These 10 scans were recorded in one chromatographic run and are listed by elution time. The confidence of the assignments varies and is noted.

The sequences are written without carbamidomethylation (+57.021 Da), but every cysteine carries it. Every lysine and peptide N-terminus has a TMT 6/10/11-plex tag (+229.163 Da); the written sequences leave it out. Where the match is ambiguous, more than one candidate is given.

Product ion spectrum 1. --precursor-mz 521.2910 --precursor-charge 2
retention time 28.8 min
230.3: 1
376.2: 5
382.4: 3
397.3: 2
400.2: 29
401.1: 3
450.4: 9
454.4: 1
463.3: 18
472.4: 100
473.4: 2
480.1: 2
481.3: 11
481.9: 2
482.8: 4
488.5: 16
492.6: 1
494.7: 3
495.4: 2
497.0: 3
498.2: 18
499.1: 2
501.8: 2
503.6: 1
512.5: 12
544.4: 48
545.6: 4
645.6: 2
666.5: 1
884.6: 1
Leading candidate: unknown

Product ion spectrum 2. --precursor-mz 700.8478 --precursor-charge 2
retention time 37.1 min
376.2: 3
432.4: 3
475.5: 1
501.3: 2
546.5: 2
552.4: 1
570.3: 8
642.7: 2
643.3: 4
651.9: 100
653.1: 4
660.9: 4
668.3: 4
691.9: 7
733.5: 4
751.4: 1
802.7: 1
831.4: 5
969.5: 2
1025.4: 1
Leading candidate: YRS[Phospho]DPNLAR
Conf.: doubtful
Annotated peaks: [(570.3, "y5"), (831.4, "b4"), (668.3, "y6-NH3"), (733.5, "b4-H3PO4"), (651.9, "precursor-H3PO4(2+)"), (691.9, "precursor-H2O(2+)")]

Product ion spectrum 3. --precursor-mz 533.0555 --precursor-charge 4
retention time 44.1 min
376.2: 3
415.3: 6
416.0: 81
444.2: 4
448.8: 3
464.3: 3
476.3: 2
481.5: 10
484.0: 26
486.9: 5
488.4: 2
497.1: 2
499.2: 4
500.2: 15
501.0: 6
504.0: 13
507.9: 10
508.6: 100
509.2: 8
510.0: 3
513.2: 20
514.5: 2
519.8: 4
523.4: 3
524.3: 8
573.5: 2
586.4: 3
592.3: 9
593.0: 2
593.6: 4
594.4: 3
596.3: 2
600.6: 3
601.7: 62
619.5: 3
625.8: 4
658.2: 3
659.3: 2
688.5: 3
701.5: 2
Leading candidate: none found

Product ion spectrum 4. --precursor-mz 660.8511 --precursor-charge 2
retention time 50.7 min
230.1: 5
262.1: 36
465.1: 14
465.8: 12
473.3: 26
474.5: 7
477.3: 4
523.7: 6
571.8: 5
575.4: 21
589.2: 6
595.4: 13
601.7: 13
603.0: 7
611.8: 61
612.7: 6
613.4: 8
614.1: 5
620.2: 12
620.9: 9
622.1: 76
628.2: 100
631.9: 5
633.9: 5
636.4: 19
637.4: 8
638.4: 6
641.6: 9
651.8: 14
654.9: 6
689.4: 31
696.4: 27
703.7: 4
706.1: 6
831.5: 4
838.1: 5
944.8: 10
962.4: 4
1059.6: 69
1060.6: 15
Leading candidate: EGSSIGAIDSR
Conf.: leaning
Annotated peaks: [(262.1, "y2"), (962.4, "y10"), (831.5, "b7"), (944.8, "b8"), (1059.6, "b9"), (651.8, "precursor-H2O(2+)"), (1060.6, "b9 13C")]

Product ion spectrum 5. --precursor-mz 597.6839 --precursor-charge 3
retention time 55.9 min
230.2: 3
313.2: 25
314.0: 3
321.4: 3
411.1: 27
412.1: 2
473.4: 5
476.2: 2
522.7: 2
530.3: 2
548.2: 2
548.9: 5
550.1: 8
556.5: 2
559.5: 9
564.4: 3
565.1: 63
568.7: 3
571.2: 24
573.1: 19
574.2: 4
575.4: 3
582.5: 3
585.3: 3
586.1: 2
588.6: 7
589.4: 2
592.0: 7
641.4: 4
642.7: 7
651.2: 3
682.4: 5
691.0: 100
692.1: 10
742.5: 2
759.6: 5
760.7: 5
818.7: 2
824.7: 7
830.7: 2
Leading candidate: unassigned

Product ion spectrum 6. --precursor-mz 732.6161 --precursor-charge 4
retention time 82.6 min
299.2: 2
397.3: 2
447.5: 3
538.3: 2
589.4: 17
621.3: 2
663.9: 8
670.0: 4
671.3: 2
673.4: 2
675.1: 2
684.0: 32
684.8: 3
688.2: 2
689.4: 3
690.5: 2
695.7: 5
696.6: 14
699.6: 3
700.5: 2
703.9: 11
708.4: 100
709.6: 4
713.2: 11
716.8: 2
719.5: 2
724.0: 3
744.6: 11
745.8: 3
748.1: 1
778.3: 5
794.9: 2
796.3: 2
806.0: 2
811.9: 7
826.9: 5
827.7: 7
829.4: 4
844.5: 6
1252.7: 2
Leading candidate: unidentified

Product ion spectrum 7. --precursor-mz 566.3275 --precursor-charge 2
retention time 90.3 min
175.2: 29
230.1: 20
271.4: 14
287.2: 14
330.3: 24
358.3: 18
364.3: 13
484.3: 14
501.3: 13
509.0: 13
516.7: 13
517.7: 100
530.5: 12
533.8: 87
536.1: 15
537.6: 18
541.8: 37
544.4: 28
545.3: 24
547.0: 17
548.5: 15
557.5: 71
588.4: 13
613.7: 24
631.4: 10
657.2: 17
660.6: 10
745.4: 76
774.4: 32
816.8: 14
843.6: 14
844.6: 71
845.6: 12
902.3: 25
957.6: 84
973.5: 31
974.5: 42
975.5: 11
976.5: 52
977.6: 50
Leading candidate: GAWSNVLR
Conf.: confident
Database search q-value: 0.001
Order taken from the database: none
Annotated peaks: [(175.2, "y1"), (501.3, "y4"), (588.4, "y5"), (774.4, "y6"), (845.6, "y7"), (287.2, "b1"), (358.3, "b2"), (544.4, "b3"), (631.4, "b4"), (745.4, "b5"), (844.6, "b6"), (957.6, "b7"), (271.4, "y2-NH3"), (330.3, "a2"), (557.5, "precursor-H2O(2+)")]

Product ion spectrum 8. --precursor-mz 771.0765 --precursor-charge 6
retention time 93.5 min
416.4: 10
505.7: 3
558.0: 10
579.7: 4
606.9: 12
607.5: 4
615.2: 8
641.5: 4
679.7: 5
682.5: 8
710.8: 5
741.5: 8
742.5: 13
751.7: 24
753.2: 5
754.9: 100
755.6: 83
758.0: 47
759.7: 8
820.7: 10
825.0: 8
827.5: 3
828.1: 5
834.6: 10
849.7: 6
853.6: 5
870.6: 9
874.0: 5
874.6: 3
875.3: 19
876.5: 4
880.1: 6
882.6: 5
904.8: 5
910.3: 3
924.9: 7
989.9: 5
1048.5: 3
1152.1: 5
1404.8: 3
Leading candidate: not identified

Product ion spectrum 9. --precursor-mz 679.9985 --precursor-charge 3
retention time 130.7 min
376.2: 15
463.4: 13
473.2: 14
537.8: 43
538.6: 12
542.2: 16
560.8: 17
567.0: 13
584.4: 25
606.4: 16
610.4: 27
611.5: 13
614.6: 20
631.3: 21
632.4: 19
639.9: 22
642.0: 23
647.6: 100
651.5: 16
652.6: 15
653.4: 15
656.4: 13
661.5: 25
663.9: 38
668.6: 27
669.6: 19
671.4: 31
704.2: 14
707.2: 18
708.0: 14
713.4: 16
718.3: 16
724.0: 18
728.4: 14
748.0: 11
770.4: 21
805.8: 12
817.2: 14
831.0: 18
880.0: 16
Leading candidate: unassigned

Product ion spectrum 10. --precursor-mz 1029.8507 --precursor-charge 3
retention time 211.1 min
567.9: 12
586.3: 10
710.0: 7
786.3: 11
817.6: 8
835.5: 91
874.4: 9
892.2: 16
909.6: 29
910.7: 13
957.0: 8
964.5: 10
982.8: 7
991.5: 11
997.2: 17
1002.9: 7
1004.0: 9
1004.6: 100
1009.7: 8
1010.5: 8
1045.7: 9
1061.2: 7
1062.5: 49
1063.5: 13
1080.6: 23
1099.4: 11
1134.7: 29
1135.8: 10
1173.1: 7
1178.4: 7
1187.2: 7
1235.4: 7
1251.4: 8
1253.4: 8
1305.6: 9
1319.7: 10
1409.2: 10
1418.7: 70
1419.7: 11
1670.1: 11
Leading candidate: unknown

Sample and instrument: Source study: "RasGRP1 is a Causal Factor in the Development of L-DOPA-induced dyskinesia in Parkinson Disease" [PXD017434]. Sample organism: Mus musculus. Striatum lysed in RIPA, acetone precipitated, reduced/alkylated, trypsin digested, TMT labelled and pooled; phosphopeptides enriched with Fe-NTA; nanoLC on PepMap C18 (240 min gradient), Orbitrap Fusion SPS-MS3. The peptides come from proteins digested with trypsin. Instrument = Orbitrap Fusion; fragmentation = CID. Expect fragment mass errors of up to 0.5 m/z.